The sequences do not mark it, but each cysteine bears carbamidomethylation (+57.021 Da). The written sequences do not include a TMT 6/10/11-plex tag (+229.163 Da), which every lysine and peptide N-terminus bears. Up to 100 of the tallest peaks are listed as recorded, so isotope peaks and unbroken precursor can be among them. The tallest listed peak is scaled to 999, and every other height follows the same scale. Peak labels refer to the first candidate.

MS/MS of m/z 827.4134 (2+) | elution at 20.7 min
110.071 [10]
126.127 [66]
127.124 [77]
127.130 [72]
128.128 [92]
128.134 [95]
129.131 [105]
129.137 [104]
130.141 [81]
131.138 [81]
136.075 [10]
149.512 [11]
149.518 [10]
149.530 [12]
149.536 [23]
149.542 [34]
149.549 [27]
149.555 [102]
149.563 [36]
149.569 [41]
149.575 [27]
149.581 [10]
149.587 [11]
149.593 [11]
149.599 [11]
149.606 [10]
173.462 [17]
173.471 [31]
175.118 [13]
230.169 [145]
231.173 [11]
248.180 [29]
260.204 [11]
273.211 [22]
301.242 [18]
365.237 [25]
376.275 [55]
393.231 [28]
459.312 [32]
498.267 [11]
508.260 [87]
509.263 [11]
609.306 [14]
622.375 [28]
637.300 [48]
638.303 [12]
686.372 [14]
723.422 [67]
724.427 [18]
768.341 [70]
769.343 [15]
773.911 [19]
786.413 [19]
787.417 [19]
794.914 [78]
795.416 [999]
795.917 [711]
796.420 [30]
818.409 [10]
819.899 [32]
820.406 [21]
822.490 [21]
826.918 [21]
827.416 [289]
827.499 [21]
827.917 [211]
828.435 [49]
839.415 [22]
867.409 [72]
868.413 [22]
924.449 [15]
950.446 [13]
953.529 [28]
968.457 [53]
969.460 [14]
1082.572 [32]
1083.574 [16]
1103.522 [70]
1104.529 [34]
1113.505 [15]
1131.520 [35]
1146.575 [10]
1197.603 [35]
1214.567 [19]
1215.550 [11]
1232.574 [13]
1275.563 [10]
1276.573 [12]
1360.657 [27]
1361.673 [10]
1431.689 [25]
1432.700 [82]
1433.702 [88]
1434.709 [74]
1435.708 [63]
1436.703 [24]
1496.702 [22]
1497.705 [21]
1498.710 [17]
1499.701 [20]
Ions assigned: 376.275 y1 +K, 686.372 y3 +YM(ox), 787.417 y4 +T, 1146.575 y7 +EMV, 393.231 b1 +Y, 508.260 b2 +D, 637.300 b3 +E, 768.341 b4 +M, 867.409 b5 +V, 968.457 b6 +T, 1131.520 b7 +Y, 459.312 y2-CH4SO, 622.375 y3-CH4SO, 723.422 y4-CH4SO, 822.490 y5-CH4SO, 953.529 y6-CH4SO, 1082.572 y7-CH4SO, 1197.603 y8-CH4SO, 950.446 b6-H2O, 1113.505 b7-H2O, 365.237 a1, 609.306 a3, 839.415 a5, 1103.522 a7, 795.416 parent-CH4SO++, 818.409 parent-H2O++, 827.416 parent++, 136.075 immonium Y, 230.169 cleaved tag, 126.127 tag reporter, 127.124 tag reporter, 127.130 tag reporter, 128.128 tag reporter, 128.134 tag reporter, 129.131 tag reporter, 129.137 tag reporter, 130.141 tag reporter, 131.138 tag reporter, 231.173 cleaved tag M+1, 509.263 b2 M+1, 638.303 b3 M+1, 724.427 y4-CH4SO M+1, 769.343 b4 M+1, 795.917 parent-CH4SO++ M+1, 796.420 parent-CH4SO++ M+2, 827.917 parent++ M+1, 868.413 b5 M+1, 969.460 b6 M+1, 1083.574 y7-CH4SO M+1, 1104.529 a7 M+1
Candidate: YDEMVTYM(ox)K
ID confidence: 99%
Modifications: oxidation on M8
Formula: C68[13C]8H118N12[15N]2O22S2
Calculated mass: 1652.8196 Da
Precursor error: -4.4 ppm
Matched intensity: 76%
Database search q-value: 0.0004
Protein: 14-3-3 domain-containing protein (CTHT_0054160, G0SBN0)

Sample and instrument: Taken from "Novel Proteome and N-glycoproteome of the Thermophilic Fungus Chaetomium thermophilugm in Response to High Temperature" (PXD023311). Taxonomy: Thermochaetoides thermophila. Sample details: strain: CGMCC 3.17990; material: mycelium; medium: CCM medium; time: 3 days growth; temperature: 30, 50 and 55 °C mixed in one TMT set; fraction: 2. The digesting enzyme was trypsin. Instrument = Q Exactive Plus; fragmentation = HCD.